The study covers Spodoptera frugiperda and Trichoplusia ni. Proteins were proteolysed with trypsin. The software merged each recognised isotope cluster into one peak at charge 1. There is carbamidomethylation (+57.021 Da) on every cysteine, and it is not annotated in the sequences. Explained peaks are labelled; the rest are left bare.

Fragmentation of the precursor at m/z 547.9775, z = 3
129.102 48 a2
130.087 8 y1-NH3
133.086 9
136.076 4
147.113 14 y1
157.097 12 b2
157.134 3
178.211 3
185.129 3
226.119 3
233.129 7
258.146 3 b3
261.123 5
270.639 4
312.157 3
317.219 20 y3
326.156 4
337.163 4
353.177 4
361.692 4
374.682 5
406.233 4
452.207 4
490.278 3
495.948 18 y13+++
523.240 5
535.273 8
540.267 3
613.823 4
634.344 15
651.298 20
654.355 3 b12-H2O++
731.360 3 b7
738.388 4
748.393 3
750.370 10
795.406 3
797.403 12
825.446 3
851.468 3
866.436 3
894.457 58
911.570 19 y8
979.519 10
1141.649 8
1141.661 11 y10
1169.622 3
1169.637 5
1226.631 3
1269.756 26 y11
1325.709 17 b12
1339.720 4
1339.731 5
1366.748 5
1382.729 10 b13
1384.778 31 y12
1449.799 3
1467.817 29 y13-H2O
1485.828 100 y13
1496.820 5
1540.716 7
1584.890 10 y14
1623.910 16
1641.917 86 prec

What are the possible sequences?
  GVTDKTELRLPDGLK: 99%